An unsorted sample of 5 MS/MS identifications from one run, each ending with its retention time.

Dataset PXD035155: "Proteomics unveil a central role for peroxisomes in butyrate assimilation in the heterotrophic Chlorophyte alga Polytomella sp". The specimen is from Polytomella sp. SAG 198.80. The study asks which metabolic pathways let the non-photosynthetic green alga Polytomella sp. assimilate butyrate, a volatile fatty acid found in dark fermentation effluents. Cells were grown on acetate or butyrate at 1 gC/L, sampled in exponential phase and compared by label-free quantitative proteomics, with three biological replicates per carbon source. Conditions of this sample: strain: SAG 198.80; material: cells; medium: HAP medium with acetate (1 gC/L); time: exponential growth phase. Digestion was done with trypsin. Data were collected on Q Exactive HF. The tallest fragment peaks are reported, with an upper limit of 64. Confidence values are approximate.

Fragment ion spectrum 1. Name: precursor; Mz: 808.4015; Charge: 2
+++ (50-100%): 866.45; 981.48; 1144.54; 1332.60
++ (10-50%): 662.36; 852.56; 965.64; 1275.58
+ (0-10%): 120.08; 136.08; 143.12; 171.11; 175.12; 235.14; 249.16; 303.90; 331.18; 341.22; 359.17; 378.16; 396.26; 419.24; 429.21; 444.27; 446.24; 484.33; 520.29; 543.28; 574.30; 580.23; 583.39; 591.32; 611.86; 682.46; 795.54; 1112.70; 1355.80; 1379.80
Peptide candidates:
- GLLGMYDGFAATLMR (very high)
Peak annotations:
y1: 175.12
y3: 419.24
y4: 520.29
y5: 591.32
y6: 662.36
y8: 866.45
y9: 981.48
y10: 1144.54
y11: 1275.58
y12: 1332.60
b2: 171.11
b4: 341.22
y5-NH3: 574.30
a2: 143.12
F immonium: 120.08
Y immonium: 136.08
Retention time: 60.4 min

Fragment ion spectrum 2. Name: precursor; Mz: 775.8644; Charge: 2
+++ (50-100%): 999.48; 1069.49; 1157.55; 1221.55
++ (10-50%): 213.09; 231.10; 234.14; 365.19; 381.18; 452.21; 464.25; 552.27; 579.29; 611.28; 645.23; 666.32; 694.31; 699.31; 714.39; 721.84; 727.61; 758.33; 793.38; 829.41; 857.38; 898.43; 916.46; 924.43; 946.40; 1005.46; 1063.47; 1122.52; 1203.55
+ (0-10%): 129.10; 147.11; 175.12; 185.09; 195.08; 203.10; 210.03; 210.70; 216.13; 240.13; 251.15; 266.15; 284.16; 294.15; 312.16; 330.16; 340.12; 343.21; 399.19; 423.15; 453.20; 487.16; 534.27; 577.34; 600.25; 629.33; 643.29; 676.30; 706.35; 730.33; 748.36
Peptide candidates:
- ETVSAM(ox)SDHIVMSK (very high)
Peak annotations:
y1: 147.11
y2: 234.14
y3: 365.19
y4: 464.25
y5: 577.34
y6: 714.39
y7: 829.41
y8: 916.46
y9: 1063.47
y11: 1221.55
y11++: 611.28
b2: 231.10
b3: 330.16
y1-H2O: 129.10
y2-H2O: 216.13
y8-H2O: 898.43
y11-H2O: 1203.55
y11-CH4SO++: 579.29
b2-H2O: 213.09
b3-H2O: 312.16
b4-H2O: 399.19
a2: 203.10
int(SDH): 340.12
int(M(ox)SDH): 487.16
Retention time: 12.0 min

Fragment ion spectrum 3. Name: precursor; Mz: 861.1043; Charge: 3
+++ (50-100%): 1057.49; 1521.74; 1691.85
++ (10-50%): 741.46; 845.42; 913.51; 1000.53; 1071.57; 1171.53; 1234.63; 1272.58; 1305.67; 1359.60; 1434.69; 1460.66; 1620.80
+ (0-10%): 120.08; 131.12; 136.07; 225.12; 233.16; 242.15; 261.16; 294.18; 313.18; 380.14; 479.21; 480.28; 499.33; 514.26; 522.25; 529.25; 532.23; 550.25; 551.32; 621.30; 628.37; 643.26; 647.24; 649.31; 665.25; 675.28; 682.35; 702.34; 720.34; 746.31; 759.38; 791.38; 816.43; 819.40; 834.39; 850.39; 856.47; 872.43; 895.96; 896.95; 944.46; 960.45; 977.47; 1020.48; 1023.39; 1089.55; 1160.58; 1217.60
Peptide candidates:
- LQAVDTYVAVSEAYASGDLEPVRK (very high)
Peak annotations:
y4: 499.33
y5: 628.37
y6: 741.46
y8: 913.51
y9: 1000.53
y10: 1071.57
y11: 1234.63
y12: 1305.67
y13: 1434.69
y14: 1521.74
y15: 1620.80
y16: 1691.85
y17++: 895.96
b2: 242.15
b3: 313.18
b7: 791.38
y11-NH3: 1217.60
b2-NH3: 225.12
b8-H2O: 872.43
b9-NH3: 944.46
int(DTY): 380.14
int(VDTY): 479.21
Y immonium: 136.07
Another precursor seems to contribute: FLTSTNPDYMASVFK (2+), giving b2 261.16, y2 294.18, y4 480.28, y7 845.42, y9 1057.49, y10 1171.53, y11 1272.58, y13 1460.66
Retention time: 43.7 min

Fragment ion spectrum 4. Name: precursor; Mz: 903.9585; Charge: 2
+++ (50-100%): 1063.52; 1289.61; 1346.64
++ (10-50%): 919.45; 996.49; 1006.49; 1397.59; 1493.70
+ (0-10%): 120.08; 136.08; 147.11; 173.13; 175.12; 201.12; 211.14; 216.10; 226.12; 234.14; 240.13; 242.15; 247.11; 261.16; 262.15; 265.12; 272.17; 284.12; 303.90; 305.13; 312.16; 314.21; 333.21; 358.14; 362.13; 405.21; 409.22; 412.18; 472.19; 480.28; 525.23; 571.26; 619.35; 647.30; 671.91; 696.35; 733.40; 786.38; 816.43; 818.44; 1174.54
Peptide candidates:
- SLLFGPEGSGENPLFSR (very high)
Peak annotations:
y1: 175.12
y2: 262.15
y3: 409.22
y5: 619.35
y6: 733.40
y8: 919.45
y9: 1006.49
y10: 1063.52
y12: 1289.61
y13: 1346.64
y14: 1493.70
b2: 201.12
b3: 314.21
y11-H2O: 1174.54
a2: 173.13
int(PL): 211.14
int(LF): 261.16
int(GPE): 284.12
F immonium: 120.08
Retention time: 48.3 min

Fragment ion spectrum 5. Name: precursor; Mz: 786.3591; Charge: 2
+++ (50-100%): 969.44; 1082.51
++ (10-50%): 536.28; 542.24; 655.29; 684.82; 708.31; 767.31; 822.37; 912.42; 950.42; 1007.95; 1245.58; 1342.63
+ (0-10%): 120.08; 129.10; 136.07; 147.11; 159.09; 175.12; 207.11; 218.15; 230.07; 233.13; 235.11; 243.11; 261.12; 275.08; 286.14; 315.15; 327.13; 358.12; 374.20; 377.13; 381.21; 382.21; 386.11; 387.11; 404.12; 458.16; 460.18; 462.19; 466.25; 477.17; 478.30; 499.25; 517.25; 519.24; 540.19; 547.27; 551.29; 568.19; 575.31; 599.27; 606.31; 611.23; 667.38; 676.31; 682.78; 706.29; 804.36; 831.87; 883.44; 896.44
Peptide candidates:
- DNPYLFNGDFVDR (very high)
Peak annotations:
y1: 175.12
y4: 536.28
y7: 822.37
y8: 969.44
y9: 1082.51
y10: 1245.58
y11: 1342.63
b2: 230.07
b3: 327.13
y7-H2O: 804.36
int(PY-CO): 233.13
int(PY): 261.12
int(PYL): 374.20
F immonium: 120.08
Y immonium: 136.07
Retention time: 39.9 min